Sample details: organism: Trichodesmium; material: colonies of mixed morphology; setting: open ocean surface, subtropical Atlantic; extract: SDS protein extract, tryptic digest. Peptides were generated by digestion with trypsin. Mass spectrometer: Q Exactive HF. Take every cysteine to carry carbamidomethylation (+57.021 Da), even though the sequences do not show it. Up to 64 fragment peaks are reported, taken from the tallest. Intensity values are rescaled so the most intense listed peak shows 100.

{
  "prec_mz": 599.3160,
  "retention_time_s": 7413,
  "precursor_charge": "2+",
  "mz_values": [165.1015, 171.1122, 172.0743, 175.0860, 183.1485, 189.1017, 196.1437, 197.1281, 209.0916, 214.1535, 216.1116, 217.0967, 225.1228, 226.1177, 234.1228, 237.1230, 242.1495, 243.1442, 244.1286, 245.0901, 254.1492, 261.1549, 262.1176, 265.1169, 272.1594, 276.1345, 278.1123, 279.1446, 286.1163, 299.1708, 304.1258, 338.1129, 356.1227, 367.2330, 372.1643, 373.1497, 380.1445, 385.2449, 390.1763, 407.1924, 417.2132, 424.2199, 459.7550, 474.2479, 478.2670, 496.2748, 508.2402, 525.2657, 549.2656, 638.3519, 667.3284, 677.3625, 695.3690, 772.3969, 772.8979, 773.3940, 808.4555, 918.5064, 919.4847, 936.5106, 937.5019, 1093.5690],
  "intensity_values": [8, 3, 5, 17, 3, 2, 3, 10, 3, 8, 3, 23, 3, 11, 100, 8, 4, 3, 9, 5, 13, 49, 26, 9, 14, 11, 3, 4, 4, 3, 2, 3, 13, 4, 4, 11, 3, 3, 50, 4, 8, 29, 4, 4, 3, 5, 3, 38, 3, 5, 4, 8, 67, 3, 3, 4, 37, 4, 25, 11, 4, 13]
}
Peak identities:
y2 +NK: 261.1549
y3 +Y: 424.2199
y4 +T: 525.2657
y5 +L: 638.3519
y6 +G: 695.3690
y7 +I: 808.4555
y8 +Q: 936.5106
b2 +NF: 262.1176
b3 +Q: 390.1763
y2-H2O: 243.1442
y2-NH3: 244.1286
y3-NH3: 407.1924
y4-NH3: 508.2402
y6-H2O: 677.3625
y8-H2O: 918.5064
y8-H2O(2+): 459.7550
b2-NH3: 245.0901
b3-H2O: 372.1643
b3-NH3: 373.1497
a2: 234.1228
internal IG: 171.1122
internal QI-CO: 214.1535
internal TY-CO: 237.1230
internal QI: 242.1495
internal GLT-H2O: 254.1492
internal TY: 265.1169
internal GLT: 272.1594
internal FQ: 276.1345
internal YN: 278.1123
internal QIG: 299.1708
internal IGLT: 385.2449
Suggested sequence: NFQIGLTYNK (confidence 99%)
Mods: none
Calculated mass: 1196.6190 Da
Precursor mass error: -1.3 ppm
Share of listed intensity explained: 73%
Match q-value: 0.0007
Stretches of unproven order: N1-F2, N9-K10